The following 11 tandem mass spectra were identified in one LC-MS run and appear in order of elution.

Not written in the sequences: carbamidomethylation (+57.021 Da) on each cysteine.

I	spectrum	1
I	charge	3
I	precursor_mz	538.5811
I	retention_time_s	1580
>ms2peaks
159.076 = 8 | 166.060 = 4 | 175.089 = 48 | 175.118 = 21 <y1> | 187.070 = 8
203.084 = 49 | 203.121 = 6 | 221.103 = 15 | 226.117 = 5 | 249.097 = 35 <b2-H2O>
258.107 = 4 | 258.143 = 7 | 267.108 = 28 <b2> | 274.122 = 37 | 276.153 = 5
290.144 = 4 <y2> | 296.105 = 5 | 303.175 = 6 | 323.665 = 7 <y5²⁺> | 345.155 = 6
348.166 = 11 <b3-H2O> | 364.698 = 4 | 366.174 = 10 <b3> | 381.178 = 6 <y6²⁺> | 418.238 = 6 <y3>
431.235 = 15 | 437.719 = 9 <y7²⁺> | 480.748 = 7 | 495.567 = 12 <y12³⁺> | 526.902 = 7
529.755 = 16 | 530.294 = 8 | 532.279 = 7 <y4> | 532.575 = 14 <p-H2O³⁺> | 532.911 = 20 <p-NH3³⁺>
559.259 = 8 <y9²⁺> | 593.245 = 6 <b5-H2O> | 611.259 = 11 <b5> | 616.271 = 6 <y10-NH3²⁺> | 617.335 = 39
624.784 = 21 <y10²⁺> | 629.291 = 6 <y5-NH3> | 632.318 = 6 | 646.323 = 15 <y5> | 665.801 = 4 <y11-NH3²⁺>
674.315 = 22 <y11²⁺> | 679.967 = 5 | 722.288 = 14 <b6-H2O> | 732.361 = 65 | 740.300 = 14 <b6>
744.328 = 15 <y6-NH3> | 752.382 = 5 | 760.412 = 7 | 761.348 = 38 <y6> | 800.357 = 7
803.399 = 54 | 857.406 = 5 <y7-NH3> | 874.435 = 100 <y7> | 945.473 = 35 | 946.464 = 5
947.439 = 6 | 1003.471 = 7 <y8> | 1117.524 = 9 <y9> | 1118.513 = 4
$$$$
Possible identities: {"EHVMNEIDNNKDR": "99%"}
Mods: none; Bonds covered: 12 of 12
Likely interfering peptide: MAAADSVQQR, 2+, precursor 538.75. Ions: b2 203.08, b3 274.12, y2 303.18, b4 345.16, y3 431.24, y5 617.34, y6 732.36, y7 803.40, y9 945.47

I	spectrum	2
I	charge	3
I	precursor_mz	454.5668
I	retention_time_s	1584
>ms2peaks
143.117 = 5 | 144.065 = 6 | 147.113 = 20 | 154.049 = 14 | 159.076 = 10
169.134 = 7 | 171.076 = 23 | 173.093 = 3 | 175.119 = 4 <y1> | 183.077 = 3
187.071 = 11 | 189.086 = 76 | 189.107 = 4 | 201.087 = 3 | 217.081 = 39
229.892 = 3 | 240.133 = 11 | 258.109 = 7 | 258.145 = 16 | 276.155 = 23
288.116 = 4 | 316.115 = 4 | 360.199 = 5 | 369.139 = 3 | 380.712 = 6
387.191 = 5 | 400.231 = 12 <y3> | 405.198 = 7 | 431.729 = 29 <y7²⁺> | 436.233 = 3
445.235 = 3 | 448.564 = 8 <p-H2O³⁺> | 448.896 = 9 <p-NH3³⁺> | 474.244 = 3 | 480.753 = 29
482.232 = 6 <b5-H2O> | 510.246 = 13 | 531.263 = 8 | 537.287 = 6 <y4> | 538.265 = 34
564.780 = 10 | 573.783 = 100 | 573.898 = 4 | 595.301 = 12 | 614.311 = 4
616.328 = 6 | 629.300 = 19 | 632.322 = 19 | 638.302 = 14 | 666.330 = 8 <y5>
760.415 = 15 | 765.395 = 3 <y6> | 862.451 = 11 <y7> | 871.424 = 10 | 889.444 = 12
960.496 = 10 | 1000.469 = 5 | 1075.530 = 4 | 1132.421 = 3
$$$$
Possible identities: {"QNASVPVEHPQR": "90%"}
Mods: none; Bonds covered: 6 of 11
Likely interfering peptide: SEADAEKNLEEK, 3+, precursor 454.88. Ions: y1 147.11, b2 217.08, y2 276.16, b3 288.12, y3 405.20, y5 632.32, y6 760.42, y8 960.50, y9 1075.53

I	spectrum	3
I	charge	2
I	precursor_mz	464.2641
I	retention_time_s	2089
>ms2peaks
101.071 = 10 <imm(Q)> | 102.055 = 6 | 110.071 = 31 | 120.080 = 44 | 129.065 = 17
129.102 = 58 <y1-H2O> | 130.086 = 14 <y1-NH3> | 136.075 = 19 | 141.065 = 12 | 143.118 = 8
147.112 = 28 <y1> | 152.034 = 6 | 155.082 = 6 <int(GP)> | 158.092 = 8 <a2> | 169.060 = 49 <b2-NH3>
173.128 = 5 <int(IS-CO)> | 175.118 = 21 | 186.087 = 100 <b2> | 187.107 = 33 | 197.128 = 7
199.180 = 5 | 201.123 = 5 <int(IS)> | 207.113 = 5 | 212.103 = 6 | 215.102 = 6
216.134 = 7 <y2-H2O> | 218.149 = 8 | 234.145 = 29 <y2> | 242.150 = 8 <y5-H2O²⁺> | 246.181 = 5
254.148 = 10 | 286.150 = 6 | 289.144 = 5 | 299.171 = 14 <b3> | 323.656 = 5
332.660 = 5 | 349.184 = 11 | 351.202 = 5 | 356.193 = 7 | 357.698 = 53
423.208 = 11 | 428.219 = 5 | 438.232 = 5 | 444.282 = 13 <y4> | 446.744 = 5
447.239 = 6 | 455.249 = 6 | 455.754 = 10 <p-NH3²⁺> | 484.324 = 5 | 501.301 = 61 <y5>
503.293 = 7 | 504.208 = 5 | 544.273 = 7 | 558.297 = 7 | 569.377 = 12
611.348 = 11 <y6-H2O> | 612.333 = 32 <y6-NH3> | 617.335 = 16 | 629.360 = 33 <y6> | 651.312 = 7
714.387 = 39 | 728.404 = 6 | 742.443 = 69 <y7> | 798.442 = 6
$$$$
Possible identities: {"GQLQGPISK": "99%"}
Mods: none; Bonds covered: 6 of 8

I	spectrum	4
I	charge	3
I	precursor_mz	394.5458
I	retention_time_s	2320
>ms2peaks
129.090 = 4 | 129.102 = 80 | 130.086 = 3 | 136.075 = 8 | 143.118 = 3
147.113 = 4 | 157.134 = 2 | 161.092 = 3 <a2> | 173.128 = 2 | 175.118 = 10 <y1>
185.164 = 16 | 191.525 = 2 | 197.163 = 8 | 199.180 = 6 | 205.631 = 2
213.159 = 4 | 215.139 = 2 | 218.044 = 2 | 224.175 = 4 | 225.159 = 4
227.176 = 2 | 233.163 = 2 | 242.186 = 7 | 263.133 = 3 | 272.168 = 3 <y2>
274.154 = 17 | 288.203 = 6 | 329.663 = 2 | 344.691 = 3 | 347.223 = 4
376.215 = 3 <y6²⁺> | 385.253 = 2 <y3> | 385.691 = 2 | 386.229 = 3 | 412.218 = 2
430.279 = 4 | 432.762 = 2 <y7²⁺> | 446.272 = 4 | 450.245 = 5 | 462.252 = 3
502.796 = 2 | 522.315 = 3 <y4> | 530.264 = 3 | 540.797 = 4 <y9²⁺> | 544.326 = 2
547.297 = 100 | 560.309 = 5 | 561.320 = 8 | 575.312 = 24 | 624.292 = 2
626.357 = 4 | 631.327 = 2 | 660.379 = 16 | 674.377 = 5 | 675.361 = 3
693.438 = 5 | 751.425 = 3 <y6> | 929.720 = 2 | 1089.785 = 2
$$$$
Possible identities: {"TSEITQHLPR": "90%"}
Mods: none; Bonds covered: 7 of 9

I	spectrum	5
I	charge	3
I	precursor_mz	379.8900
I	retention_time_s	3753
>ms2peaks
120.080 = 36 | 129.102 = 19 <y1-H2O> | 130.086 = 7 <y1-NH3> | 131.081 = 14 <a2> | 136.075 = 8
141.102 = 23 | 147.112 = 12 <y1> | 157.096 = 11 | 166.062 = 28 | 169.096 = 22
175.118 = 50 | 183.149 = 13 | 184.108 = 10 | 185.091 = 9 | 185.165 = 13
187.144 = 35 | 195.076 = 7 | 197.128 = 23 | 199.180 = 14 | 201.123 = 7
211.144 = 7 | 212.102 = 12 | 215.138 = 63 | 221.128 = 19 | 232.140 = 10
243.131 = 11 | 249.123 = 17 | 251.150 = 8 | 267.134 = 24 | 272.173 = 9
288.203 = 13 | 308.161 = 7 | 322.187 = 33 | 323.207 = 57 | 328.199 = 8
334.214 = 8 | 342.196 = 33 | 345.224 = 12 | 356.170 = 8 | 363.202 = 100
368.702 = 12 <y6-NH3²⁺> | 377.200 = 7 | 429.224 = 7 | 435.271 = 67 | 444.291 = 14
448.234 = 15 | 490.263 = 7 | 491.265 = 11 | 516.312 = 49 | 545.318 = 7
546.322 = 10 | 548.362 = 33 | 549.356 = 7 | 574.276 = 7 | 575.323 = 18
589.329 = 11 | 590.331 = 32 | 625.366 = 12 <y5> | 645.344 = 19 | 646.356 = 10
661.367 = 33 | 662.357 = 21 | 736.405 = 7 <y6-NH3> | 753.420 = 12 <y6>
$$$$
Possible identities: {"GTILQEVHLK": "90%"}
Mods: none; Bonds covered: 3 of 9

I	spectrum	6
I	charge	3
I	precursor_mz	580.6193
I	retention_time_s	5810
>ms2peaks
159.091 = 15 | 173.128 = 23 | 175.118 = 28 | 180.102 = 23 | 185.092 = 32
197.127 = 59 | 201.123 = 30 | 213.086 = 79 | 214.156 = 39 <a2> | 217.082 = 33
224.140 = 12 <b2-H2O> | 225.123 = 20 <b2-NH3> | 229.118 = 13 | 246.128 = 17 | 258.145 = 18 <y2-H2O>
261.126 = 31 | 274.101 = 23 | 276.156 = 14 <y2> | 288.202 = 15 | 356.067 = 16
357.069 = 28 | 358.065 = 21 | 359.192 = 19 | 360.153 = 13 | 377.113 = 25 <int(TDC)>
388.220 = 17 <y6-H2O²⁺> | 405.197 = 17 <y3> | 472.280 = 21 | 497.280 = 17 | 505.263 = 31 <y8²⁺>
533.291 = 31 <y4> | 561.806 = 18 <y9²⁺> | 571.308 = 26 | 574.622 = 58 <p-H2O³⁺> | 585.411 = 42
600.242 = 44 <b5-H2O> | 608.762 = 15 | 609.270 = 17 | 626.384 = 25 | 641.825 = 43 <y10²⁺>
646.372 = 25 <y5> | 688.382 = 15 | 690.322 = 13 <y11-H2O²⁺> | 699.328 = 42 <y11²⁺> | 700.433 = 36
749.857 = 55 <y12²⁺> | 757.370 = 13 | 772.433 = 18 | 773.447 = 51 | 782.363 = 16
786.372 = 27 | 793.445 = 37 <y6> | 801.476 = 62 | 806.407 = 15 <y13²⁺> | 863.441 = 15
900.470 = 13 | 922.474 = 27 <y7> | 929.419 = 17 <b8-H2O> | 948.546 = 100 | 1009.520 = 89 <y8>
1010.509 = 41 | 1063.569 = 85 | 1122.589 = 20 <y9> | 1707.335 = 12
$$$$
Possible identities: {"QLTDCISEFLKEEK": "99%"}
Mods: only the fixed ones; Bonds covered: 12 of 13

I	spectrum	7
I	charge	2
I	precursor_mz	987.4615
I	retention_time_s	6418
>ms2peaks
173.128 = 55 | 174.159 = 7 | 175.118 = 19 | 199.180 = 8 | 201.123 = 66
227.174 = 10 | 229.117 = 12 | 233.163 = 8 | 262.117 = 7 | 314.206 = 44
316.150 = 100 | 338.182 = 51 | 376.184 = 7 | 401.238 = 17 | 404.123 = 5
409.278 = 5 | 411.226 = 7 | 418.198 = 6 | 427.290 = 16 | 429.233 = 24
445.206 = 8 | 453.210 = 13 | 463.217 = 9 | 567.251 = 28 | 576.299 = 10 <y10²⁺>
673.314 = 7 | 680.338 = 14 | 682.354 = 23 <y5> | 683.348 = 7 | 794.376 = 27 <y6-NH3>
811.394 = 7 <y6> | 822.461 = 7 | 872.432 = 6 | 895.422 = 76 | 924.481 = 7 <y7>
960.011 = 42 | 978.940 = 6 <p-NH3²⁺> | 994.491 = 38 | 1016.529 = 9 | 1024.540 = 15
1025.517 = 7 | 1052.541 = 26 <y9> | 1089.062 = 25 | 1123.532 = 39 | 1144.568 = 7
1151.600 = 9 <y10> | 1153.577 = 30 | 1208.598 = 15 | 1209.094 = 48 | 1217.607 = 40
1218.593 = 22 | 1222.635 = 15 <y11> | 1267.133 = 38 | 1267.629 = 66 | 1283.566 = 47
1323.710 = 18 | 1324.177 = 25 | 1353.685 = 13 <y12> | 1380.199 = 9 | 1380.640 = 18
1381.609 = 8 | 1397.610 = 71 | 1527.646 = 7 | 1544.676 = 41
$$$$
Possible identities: {"TADGEFMAVGAIEPQFYK": "90%"}
Mods: none; Bonds covered: 7 of 17

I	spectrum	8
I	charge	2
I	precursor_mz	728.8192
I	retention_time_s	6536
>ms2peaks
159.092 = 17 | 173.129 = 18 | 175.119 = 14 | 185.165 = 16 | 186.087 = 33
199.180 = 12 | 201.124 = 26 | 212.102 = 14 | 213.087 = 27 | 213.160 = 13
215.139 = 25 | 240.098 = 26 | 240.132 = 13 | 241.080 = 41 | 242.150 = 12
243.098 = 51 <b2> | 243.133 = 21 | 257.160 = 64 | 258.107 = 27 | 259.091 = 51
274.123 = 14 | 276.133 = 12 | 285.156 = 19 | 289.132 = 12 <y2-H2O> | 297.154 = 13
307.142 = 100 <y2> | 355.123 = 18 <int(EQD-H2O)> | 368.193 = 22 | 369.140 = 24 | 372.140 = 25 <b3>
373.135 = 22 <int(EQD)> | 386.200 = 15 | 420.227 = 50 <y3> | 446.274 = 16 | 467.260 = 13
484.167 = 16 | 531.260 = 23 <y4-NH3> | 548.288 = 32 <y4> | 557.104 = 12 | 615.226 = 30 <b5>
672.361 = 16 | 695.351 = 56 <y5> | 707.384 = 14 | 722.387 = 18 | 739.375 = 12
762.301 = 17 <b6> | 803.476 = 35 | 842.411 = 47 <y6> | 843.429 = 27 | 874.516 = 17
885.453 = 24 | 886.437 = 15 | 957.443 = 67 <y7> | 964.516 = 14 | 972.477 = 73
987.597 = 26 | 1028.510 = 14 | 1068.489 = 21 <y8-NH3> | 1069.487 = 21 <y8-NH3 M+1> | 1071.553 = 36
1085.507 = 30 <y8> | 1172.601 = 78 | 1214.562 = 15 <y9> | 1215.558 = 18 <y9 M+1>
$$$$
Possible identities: {"(ac)-AEEQDFFQLCK": "99%"}
Mods: acetylation on the N-terminus; Bonds covered: 8 of 10

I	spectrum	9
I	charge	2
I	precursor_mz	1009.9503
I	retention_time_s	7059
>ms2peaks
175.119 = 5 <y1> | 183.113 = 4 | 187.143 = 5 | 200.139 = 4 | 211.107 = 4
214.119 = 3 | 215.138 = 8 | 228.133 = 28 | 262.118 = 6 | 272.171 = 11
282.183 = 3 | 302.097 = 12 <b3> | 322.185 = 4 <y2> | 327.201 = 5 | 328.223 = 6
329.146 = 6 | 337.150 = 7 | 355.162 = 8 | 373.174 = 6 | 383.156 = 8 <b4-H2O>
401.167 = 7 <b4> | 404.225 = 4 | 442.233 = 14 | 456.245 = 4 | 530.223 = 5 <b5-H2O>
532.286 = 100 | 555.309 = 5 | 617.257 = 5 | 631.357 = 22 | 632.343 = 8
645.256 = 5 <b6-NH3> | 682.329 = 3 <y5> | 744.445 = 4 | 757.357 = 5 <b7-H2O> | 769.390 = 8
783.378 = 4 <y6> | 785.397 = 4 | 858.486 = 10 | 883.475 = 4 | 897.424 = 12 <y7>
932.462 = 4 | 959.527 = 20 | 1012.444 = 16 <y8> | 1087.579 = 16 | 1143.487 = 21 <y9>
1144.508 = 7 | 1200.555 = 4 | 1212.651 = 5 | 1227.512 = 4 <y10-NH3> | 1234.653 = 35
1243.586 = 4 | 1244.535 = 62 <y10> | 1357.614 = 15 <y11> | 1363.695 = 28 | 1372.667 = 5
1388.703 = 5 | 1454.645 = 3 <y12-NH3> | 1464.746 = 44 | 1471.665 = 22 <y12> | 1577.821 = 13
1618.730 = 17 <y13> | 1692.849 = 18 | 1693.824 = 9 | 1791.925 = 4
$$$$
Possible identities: {"EDGVFNITMDNTCSLFR": "99%"}
Mods: only the fixed ones; Bonds covered: 12 of 16

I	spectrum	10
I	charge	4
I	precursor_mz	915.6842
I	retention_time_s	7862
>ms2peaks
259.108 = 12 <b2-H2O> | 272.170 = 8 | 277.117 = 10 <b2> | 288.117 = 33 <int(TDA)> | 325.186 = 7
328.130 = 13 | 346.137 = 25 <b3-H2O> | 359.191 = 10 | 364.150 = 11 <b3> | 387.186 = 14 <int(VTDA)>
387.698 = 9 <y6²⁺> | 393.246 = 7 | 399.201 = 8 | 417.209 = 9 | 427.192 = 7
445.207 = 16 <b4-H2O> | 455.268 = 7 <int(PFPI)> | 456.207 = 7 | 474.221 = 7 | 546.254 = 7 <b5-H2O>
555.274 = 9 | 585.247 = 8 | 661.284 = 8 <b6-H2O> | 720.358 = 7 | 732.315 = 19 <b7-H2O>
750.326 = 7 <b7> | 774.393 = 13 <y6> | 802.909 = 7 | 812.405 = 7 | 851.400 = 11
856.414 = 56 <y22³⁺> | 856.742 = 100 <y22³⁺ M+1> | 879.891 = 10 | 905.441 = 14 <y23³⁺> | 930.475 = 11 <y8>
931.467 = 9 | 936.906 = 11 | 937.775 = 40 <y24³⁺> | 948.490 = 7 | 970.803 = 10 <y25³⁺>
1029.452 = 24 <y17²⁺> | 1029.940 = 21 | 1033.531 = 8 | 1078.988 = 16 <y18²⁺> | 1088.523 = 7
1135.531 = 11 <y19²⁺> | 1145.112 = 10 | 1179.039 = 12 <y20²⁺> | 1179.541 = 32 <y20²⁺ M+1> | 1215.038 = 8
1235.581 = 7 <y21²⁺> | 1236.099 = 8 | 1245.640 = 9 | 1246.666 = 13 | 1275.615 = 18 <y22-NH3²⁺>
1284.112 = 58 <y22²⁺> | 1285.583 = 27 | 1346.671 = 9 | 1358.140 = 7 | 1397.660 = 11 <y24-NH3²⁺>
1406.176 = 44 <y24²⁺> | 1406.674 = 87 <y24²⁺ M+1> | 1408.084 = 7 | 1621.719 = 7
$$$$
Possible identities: {"EFSVTDAVPFPISLVWNHDSEETEGVHEVFSR": "90%"}
Mods: none; Bonds covered: 13 of 31

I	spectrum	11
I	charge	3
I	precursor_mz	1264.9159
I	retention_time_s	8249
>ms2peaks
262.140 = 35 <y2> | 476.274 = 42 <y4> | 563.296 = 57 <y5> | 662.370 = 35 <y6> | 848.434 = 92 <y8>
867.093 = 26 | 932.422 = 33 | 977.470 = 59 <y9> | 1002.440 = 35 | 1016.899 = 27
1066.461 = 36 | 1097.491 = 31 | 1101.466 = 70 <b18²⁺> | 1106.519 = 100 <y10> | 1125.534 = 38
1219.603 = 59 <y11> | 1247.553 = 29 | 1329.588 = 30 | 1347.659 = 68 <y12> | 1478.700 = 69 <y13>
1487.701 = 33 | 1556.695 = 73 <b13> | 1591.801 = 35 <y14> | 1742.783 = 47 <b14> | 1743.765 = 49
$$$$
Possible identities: {"VAYTEADYYHTELWMEQALMQLEEGEVSTIDK": "90%"}
Mods: none; Bonds covered: 13 of 31

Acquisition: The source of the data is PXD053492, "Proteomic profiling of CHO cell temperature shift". The sample material stems from Cricetulus griseus. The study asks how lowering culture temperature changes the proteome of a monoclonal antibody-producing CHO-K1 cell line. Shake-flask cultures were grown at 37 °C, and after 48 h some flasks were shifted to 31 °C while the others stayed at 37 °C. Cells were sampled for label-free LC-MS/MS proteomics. Recorded for this sample: strain: CHO-K1 (monoclonal antibody producing); material: cells; medium: SFM-II; treatment: temperature shift to 31 °C. Proteins were digested with trypsin. The measurements used Orbitrap Eclipse as the mass spectrometer and HCD for fragmentation.